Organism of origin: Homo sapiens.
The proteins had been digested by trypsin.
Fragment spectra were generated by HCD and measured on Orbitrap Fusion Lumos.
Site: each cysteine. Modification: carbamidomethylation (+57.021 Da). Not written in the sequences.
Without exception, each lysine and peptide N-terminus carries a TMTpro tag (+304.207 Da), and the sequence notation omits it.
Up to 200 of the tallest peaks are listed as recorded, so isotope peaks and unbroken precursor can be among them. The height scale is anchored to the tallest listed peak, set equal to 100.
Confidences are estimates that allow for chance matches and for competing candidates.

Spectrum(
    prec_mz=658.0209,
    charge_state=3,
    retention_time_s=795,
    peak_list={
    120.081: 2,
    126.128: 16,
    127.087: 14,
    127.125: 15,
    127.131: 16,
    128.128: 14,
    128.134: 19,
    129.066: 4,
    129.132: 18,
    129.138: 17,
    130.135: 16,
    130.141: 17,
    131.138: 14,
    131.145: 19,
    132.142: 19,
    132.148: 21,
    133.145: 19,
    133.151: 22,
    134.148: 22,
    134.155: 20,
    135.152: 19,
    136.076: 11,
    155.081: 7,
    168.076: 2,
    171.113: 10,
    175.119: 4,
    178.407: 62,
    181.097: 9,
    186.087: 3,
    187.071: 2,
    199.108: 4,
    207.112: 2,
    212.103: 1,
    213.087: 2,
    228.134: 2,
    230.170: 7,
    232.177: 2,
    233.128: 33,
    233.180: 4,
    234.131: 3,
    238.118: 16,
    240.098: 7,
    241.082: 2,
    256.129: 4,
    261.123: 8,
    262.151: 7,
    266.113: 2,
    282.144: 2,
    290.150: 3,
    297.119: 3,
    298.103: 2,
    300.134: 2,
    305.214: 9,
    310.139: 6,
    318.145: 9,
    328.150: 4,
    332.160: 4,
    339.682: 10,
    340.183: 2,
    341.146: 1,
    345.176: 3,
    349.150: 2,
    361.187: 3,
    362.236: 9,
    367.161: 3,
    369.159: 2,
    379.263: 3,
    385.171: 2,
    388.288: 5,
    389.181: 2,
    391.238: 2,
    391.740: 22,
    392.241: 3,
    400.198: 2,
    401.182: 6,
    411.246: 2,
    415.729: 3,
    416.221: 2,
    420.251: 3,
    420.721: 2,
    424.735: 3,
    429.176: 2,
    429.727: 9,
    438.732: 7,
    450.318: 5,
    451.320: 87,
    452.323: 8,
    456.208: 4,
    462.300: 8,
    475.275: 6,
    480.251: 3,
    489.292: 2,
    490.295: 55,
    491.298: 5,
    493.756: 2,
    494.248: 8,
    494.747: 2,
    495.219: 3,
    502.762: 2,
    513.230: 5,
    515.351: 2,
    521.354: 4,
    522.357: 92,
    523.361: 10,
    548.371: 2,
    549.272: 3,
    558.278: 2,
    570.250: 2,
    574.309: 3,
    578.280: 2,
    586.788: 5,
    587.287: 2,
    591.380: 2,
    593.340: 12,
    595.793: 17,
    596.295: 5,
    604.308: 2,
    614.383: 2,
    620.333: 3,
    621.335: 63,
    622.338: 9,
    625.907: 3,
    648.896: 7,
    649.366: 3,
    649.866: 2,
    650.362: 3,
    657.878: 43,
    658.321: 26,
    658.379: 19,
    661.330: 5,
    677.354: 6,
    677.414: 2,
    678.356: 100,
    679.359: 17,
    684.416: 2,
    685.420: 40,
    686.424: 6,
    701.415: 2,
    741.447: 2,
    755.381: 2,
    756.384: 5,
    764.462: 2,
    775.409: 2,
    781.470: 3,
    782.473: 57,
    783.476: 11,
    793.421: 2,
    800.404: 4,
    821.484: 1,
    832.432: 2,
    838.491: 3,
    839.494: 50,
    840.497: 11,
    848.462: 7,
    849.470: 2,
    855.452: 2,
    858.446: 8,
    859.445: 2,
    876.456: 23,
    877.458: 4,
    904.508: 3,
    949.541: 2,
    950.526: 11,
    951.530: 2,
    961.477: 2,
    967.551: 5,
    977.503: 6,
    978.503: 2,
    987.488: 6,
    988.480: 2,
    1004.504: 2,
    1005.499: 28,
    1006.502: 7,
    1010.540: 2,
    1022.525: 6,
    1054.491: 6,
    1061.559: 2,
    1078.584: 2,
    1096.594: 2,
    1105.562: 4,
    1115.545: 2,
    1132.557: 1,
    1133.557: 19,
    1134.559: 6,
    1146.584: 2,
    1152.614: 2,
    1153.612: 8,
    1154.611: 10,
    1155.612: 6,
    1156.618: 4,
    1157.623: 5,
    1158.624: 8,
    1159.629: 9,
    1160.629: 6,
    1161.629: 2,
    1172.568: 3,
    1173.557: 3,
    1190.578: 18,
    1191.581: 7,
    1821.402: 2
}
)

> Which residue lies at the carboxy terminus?
That is lysine (K).

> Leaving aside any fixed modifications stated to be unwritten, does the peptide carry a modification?
The answer is no.

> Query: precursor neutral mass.
The expression (m/z − 1.00728) × 3 evaluates to 1971.041 Da.

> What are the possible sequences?
GQMGPTEQGPYAK - almost certain, 99%

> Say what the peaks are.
[(126.128, "reporter"), (127.087, "internal-GP-CO"), (127.125, "reporter"), (127.131, "reporter"), (128.128, "reporter"), (128.134, "reporter"), (129.132, "reporter"), (129.138, "reporter"), (130.135, "reporter"), (130.141, "reporter"), (131.138, "reporter"), (131.145, "reporter"), (132.142, "reporter"), (132.148, "reporter"), (133.145, "reporter"), (133.151, "reporter"), (134.148, "reporter"), (134.155, "reporter"), (135.152, "reporter"), (136.076, "imm. Y"), (155.081, "internal-GP"), (171.113, "internal-PT-CO"), (181.097, "internal-PT-H2O"), (186.087, "internal-QG"), (199.108, "internal-PT"), (233.128, "internal-PY-CO"), (234.131, "internal-PY-CO iso1"), (238.118, "internal-GPT-H2O"), (256.129, "internal-GPT"), (261.123, "internal-PY"), (305.214, "whole tag"), (310.139, "internal-PTE-H2O"), (318.145, "internal-GPY"), (328.150, "internal-PTE"), (332.160, "internal-PYA"), (362.236, "b1"), (385.171, "internal-GPTE"), (389.181, "internal-GPYA"), (391.740, "y4 2+"), (392.241, "y4 2+ iso1"), (420.251, "y5 2+"), (451.320, "y1"), (452.323, "y1 iso1"), (456.208, "internal-PTEQ"), (462.300, "a2"), (490.295, "b2"), (491.298, "b2 iso1"), (513.230, "internal-PTEQG"), (522.357, "y2"), (523.361, "y2 iso1"), (593.340, "a3"), (604.308, "b3-NH3"), (621.335, "b3"), (622.338, "b3 iso1"), (650.362, "a4"), (661.330, "b4-NH3"), (678.356, "b4"), (679.359, "b4 iso1"), (685.420, "y3"), (686.424, "y3 iso1"), (764.462, "y4-H2O"), (775.409, "b5"), (782.473, "y4"), (783.476, "y4 iso1"), (839.494, "y5"), (840.497, "y5 iso1"), (848.462, "a6"), (849.470, "a6 iso1"), (858.446, "b6-H2O"), (859.445, "b6-H2O iso1"), (876.456, "b6"), (877.458, "b6 iso1"), (950.526, "y6-NH3"), (951.530, "y6-NH3 iso1"), (967.551, "y6"), (977.503, "a7"), (978.503, "a7 iso1"), (987.488, "b7-H2O"), (1005.499, "b7"), (1006.502, "b7 iso1"), (1078.584, "y7-H2O"), (1096.594, "y7"), (1105.562, "a8"), (1115.545, "b8-H2O"), (1133.557, "b8"), (1134.559, "b8 iso1"), (1172.568, "b9-H2O"), (1173.557, "b9-NH3"), (1190.578, "b9"), (1191.581, "b9 iso1")]

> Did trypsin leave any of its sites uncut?
Zero missed sites.

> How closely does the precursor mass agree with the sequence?
We calculate m/z 658.0200, so the error is +1.4 ppm.

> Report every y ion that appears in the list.
y1, y2, y3, y4, y5, y6 and y7.